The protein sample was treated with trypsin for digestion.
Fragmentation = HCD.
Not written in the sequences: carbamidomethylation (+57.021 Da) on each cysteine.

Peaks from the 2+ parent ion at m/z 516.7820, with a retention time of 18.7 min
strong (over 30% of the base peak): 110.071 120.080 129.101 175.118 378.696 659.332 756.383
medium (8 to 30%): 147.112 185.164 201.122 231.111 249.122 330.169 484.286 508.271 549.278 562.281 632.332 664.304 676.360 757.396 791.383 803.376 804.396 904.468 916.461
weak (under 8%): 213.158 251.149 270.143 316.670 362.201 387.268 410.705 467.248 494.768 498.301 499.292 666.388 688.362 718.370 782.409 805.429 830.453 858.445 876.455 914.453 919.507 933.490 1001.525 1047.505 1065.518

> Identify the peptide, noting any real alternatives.
* VLRDLCTR | 0.99

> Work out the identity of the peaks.
175.118	y1
185.164	a2
803.376	y6-NH3
916.461	y7-NH3
664.304	y5
549.278	y4
757.396	b6
508.271	parent-NH3(2+)
484.286	b4
213.158	b2
498.301	int. LRDL
830.453	a7
467.248	y7(2+)
410.705	y6(2+)
858.445	b7
933.490	y7

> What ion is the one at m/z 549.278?
The peak at m/z 549.278 comes from y4, that is, the last 4 residues (LCTR), charge 1+.

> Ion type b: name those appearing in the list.
b2, b4, b6 and b7.

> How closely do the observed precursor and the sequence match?
The calculated value is m/z 516.7846, and the resulting error is -5.0 ppm.

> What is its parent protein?
Interleukin enhancer-binding factor 3 (ILF3, Q12906), residues 232 to 239.